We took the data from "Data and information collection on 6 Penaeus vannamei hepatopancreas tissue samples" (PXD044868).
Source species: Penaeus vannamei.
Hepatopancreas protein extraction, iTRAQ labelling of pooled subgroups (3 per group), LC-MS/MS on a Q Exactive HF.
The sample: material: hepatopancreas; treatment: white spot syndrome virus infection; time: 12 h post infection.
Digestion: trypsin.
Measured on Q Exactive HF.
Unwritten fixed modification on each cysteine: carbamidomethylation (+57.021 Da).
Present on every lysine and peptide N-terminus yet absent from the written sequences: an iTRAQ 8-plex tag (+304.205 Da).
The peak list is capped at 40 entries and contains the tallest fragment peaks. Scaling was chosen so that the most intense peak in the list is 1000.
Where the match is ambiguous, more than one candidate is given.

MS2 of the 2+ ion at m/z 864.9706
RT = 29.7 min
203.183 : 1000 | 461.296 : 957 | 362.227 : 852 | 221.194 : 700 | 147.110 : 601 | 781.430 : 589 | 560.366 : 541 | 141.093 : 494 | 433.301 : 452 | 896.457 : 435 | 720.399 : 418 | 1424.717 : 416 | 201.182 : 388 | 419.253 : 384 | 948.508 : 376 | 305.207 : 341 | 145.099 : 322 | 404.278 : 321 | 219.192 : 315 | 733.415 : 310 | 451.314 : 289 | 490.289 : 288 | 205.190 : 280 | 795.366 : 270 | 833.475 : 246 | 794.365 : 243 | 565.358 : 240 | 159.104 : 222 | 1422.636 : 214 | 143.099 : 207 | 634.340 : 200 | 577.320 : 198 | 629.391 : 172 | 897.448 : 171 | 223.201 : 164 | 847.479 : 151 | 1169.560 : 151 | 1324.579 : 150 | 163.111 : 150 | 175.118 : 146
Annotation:
451.314  y1 +K
565.358  y3 +GG
781.430  y5 +SE
896.457  y6 +D
1169.560  y8 +CI
362.227  b1 +G
461.296  b2 +V
560.366  b3 +V
720.399  b4 +C
833.475  b5 +I
948.508  b6 +D
433.301  a2
Match: GVVCIDSEGGK
How sure: 99%
Modifications: only the fixed ones
Chemical formula: C59[13C]14H125N19[15N]2O24S
Theoretical neutral mass: 1727.9337 Da
Precursor mass error: -4.1 ppm
Matched intensity: 39%
Measured neutral mass: 1727.927 Da
Cleavage: one end was not made by the enzyme
Stretches of unproven order: S7-E8